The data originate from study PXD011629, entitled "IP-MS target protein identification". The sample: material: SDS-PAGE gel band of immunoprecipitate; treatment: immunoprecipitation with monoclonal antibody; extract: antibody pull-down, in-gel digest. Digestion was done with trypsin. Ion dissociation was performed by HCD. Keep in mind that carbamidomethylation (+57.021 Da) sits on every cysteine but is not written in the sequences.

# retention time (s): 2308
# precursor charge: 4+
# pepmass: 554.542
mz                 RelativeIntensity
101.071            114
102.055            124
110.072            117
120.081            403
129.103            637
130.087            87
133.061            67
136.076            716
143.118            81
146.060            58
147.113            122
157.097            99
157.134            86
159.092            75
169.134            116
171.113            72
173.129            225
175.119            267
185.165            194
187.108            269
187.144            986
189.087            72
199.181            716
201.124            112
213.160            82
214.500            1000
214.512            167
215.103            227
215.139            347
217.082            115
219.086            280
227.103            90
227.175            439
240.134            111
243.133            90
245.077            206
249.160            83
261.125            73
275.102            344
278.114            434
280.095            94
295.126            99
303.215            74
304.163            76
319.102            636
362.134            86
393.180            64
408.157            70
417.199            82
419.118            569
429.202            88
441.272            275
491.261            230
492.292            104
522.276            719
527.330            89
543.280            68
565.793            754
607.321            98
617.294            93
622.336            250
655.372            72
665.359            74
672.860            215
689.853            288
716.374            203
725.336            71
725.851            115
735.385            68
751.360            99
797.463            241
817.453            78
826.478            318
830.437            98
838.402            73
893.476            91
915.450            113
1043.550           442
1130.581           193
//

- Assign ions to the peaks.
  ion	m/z
y_1	147.113
y_2	303.215
y_6	817.453
y_8	1043.550
y_8(2+)	522.276
y_9	1130.581
y_9(2+)	565.793
y_10(2+)	622.336
y_11(2+)	672.860
y_12(2+)	716.374
y_14(2+)	838.402
b_2	227.175
b_4	441.272
b_6	655.372
y_1-18	129.103
y_1-17	130.087
a_2	199.181
immonium Q	101.071
immonium E	102.055

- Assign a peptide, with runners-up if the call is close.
  LLVDVDESTLSPEEQKERK, secure

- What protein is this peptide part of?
  Splicing factor 3B subunit 1 (SF3B1, O75533, Homo sapiens), residues 478 to 496.